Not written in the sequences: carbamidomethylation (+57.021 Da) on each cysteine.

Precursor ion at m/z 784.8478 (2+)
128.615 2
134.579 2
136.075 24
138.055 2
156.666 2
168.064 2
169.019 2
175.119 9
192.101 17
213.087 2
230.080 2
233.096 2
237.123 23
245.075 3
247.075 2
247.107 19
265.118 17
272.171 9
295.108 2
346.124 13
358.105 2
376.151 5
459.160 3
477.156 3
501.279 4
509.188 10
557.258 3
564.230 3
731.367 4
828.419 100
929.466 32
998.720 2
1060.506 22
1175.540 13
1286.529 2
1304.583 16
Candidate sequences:
1) YTEDMTPTEQTPR: firm, 99%
Modifications: none; Elemental formula: C65H101N17O26S; Share of listed intensity explained: 87%; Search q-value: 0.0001; Source protein: Prickle-like protein 2 (Prickle2, Q80Y24); Protein's organism: Mus musculus
Labelled peaks: 136.08 imm Y | 175.12 y1 | 233.10 internal MT | 237.12 a2 | 245.08 internal ED | 247.08 internal DM | 247.11 b2-H2O | 265.12 b2 | 272.17 y2 | 346.12 internal TED | 376.15 b3-H2O | 501.28 y4 | 509.19 b4 | 557.26 internal PTEQT | 731.37 y6 | 828.42 y7 | 929.47 y8 | 1060.51 y9 | 1175.54 y10 | 1304.58 y11

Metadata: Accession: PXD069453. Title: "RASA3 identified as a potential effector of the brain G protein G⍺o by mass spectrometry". The sample under study is from Mus musculus. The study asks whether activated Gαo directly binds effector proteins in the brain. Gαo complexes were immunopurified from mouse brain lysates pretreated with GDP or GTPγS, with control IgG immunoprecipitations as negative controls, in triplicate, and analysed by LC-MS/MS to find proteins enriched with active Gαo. Conditions of this sample: material: whole brain lysate immunoprecipitate; treatment: control IgG IP; extract: gel plug in-gel tryptic digest. Protease: trypsin. Setup: Q Exactive Plus, HCD.